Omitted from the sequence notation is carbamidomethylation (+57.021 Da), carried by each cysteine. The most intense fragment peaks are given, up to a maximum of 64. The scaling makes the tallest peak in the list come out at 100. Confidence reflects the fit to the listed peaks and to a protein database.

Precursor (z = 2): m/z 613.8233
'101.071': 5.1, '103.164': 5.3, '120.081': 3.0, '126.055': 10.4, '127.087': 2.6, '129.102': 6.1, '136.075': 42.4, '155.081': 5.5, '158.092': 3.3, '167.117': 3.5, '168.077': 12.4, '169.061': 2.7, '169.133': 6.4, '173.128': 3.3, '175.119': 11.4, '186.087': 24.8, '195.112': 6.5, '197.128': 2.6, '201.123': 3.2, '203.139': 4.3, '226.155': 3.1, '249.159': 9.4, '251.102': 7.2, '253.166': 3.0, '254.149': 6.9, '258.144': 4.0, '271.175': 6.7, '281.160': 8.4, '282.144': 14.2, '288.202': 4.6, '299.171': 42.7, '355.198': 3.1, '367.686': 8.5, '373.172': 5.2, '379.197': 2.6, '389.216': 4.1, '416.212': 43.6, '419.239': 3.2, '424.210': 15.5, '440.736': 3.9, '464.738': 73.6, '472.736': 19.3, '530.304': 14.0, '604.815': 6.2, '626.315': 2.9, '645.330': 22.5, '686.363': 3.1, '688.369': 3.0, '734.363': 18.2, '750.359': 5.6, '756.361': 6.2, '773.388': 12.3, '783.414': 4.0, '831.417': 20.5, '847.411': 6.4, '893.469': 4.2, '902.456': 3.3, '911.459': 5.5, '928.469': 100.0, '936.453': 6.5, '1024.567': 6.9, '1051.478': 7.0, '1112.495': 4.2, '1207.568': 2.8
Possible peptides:
#1 QGIPPPSMPFR | 0.99
Modifications: none
Molecular formula: C56H87N15O14S
Theoretical neutral mass: 1225.6278 Da
Share of listed intensity explained: 58%
Bond coverage: 6 of 10
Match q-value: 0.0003
Protein's organism: Marchantia polymorpha
Residues the ladder does not order: Q1-G2, P6-M8, P9-F10
Interpreted peaks: [(175.12, "y1"), (419.24, "y3"), (734.36, "y6"), (367.69, "y6(2+)"), (831.42, "y7"), (416.21, "y7(2+)"), (928.47, "y8"), (464.74, "y8(2+)"), (186.09, "b2"), (299.17, "b3"), (168.08, "b2-18"), (169.06, "b2-17"), (281.16, "b3-18"), (282.14, "b3-17"), (379.20, "b4-17"), (101.07, "a1"), (158.09, "a2"), (271.18, "a3"), (604.82, "parent-18(2+)"), (167.12, "int. PP-28"), (195.11, "int. PP"), (120.08, "F immonium")]

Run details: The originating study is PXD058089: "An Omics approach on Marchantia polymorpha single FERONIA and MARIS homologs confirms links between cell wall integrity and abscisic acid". Organism(s): Marchantia polymorpha. Sample conditions: run type: fraction series; material: thallus with rhizoids; pooled conditions: Tak-1, Tak-2, Mpfer-1, Mpmri-1; extract: strong cation exchange fractionation; fraction: SCX fraction 6. The proteins had been digested by trypsin. MS instrument: Q Exactive Plus | fragmentation: HCD.